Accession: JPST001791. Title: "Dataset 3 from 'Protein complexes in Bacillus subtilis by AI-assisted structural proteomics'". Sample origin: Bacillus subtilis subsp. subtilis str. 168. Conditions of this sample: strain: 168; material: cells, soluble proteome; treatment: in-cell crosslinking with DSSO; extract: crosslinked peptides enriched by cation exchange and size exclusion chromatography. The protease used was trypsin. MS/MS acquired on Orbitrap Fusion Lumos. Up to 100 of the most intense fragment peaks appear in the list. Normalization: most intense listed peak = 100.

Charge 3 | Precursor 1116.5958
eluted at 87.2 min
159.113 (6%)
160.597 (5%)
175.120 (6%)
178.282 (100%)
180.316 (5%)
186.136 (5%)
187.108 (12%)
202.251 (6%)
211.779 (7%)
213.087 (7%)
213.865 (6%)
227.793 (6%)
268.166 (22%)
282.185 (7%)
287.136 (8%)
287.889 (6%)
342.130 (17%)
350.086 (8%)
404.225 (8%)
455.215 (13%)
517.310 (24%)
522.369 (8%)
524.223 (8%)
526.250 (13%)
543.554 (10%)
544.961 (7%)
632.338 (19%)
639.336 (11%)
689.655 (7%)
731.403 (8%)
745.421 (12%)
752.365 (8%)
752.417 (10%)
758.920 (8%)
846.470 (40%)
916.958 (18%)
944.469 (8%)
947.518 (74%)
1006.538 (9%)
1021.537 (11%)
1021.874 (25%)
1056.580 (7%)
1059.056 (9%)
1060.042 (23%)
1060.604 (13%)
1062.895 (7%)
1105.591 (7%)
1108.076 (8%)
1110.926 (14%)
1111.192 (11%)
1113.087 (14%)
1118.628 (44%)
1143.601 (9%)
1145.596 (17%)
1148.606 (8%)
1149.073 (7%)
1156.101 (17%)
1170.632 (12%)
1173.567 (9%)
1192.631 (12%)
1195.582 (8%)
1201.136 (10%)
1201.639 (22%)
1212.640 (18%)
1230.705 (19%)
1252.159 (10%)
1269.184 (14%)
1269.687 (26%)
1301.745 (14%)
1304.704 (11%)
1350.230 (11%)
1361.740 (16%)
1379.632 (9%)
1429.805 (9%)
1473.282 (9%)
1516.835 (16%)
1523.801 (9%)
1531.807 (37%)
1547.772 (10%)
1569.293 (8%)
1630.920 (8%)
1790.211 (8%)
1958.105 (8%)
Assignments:
159.113: a2+
175.120: y1+
187.108: b2+
268.166: b3-H2O+
287.136: internal SQA
342.130: internal PDE
404.225: y3+
455.215: internal PDEL
517.310: y4+
526.250: internal PDELA
632.338: y5+
639.336: internal PDELAI
745.421: y6+
758.920: y14++
846.470: y7+
947.518: y8+
1021.537: y28+++
1021.874: y28+++ 13C
1060.604: y9+
1110.926: precursor-NH3+++
1156.101: y21++
1192.631: b23-NH3++
1201.136: b23++
1201.639: b23++ 13C
1212.640: y22++
1230.705: y11+
1269.184: y23++
1269.687: y23++ 13C
1301.745: y12+
1304.704: y24++
1429.805: y13+
1516.835: y14+
1531.807: y28++
Peptide call: VSVPDELAILSVDNHEISQALGITTIDIQTR
P(correct): 99%
Mods: none
Molecular formula: C145H243N39O51
Calculated mass: 3346.7620 Da
Error: +1.1 ppm
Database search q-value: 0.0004
Protein match: Uncharacterized HTH-type transcriptional regulator YkvZ (ykvZ, O31690)
Location: 257-287
Taxon: Bacillus subtilis
Precursor neutral mass: 3346.766 Da